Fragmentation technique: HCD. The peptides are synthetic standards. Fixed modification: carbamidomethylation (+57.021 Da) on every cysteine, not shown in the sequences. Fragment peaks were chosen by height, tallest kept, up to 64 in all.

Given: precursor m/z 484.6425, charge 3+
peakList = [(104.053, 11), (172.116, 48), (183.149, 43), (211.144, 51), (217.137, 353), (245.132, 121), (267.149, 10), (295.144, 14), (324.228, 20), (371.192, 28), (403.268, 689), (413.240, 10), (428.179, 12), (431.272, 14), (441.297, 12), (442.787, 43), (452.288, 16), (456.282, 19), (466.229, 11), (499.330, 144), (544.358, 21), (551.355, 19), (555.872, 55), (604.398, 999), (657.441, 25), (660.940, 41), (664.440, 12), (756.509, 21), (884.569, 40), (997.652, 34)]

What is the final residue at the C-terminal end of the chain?
Arginine, i.e. R.

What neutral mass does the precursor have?
Neutral mass = 3 × (m/z − 1.00728) = 1450.906 Da.

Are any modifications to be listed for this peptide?
No, there is none to report.

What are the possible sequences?
  MLPLLGAVLLQKR (0.99)

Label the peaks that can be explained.
431.272 is y3, 544.358 is y4, 657.441 is y5, 756.509 is y6, 884.569 is y8, 442.787 is y8++, 997.652 is y9, 499.330 is y9++, 555.872 is y10++, 604.398 is y11++, 403.268 is y11+++, 660.940 is y12++, 245.132 is b2, 217.137 is a2, 183.149 is int LP-CO, 211.144 is int LP, 324.228 is int LPL, 452.288 is int PLLGA, 551.355 is int PLLGAV, 104.053 is imm. M